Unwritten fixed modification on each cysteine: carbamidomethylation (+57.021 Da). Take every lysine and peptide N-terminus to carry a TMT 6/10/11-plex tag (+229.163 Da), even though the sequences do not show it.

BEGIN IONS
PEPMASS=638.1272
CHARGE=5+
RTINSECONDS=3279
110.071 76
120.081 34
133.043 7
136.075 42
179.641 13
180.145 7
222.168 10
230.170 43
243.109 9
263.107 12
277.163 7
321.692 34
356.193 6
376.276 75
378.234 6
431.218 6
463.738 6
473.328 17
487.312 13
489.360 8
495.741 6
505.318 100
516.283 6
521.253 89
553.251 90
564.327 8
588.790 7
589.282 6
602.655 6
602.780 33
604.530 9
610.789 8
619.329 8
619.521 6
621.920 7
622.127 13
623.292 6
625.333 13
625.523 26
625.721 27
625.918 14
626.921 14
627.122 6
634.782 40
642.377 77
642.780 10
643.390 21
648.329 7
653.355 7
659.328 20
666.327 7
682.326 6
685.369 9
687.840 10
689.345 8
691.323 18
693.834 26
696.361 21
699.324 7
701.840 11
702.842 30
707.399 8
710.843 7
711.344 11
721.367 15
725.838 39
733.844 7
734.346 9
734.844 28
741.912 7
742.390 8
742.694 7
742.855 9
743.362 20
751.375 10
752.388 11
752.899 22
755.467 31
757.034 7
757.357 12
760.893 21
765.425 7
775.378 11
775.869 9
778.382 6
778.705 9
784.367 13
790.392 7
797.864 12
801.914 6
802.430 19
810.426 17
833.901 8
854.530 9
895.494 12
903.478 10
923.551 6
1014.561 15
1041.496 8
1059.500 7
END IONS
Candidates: unknown

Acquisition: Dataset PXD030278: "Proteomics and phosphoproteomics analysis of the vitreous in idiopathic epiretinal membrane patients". Sample source (organism): Homo sapiens. Conditions of this sample: material: vitreous humor. The proteins had been digested by trypsin. The instrument in this experiment was Orbitrap Exploris 480; ions were fragmented by HCD.